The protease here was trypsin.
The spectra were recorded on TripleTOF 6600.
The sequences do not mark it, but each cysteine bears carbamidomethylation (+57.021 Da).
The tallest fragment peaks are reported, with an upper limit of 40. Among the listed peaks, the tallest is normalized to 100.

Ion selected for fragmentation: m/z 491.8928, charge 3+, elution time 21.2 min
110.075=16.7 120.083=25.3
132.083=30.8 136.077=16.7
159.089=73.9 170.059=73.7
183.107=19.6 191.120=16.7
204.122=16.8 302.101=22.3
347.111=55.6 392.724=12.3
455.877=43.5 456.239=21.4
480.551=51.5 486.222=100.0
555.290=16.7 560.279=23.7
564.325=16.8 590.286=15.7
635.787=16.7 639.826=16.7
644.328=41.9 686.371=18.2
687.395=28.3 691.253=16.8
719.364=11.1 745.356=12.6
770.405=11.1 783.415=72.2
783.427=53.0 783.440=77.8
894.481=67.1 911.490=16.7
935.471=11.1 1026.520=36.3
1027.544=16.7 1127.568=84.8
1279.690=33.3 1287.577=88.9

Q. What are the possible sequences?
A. WCTDQPGFHGIR
Certainty: high

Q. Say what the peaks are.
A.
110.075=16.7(?) 120.083=25.3(F immonium)
132.083=30.8(?) 136.077=16.7(?)
159.089=73.9(a1) 170.059=73.7(?)
183.107=19.6(?) 191.120=16.7(?)
204.122=16.8(?) 302.101=22.3(?)
347.111=55.6(b2) 392.724=12.3(?)
455.877=43.5(?) 456.239=21.4(y8^2)
480.551=51.5(?) 486.222=100.0(precursor-NH3^3)
555.290=16.7(y10-H2O^2) 560.279=23.7(?)
564.325=16.8(?) 590.286=15.7(?)
635.787=16.7(y11-NH3^2) 639.826=16.7(?)
644.328=41.9(?) 686.371=18.2(y6)
687.395=28.3(?) 691.253=16.8(b5)
719.364=11.1(?) 745.356=12.6(?)
770.405=11.1(?) 783.415=72.2(?)
783.427=53.0(y7) 783.440=77.8(?)
894.481=67.1(y8-NH3) 911.490=16.7(y8)
935.471=11.1(?) 1026.520=36.3(y9)
1027.544=16.7(?) 1127.568=84.8(y10)
1279.690=33.3(?) 1287.577=88.9(y11)

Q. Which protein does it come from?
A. CRAL-TRIO domain-containing protein (T265_13241, A0A074ZWB7), residues 248 to 259; it is shared, with other genes numbering 1.